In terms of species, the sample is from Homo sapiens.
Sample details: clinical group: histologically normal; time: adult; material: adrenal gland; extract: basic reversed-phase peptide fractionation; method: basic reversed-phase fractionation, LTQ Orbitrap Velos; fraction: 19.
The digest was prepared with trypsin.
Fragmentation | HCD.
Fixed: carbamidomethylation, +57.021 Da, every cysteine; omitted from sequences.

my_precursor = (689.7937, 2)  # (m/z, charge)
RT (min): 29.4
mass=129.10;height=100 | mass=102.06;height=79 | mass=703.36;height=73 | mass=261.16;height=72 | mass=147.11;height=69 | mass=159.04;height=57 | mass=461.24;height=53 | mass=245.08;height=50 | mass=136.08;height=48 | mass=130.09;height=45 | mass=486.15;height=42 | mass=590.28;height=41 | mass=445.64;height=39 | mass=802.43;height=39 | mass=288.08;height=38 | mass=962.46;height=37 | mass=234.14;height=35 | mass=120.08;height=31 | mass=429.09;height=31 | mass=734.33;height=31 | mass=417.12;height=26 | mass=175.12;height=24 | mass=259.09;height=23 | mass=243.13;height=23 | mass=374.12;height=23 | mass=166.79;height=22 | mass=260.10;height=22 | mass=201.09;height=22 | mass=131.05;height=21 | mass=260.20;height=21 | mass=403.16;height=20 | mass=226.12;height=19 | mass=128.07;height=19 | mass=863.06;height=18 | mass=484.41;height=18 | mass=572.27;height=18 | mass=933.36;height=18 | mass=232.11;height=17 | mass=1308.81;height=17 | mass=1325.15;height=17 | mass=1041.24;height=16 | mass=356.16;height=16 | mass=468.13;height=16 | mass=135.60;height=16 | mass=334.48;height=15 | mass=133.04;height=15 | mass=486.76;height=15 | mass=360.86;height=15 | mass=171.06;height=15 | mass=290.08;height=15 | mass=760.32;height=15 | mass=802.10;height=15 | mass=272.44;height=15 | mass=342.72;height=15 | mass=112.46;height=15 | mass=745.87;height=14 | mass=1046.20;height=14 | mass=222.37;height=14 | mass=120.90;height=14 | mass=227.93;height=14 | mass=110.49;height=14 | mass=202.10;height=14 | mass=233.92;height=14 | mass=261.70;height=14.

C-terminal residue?
K, lysine.

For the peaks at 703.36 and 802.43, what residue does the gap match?
The residue matching the gap of 99.07 is valine (V), residue mass 99.07.

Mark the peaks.
imm(E) (102.06) | y1-18 (129.10) | y1-17 (130.09) | a1 (131.05) | imm(C(cam)) (133.04) | y1 (147.11) | b1 (159.04) | y2 (261.16) | b2 (288.08) | b3 (417.12) | y4 (461.24) | y5-18 (572.27) | y5 (590.28) | y6 (703.36) | y7 (802.43) | y8 (962.46)

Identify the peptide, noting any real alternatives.
[Carbamyl]-DEECVLEAENK
Assignment confidence: 0.99

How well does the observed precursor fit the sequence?
The error is +0.7 ppm, given a calculated m/z of 689.7932.

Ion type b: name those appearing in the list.
b1, b2 and b3.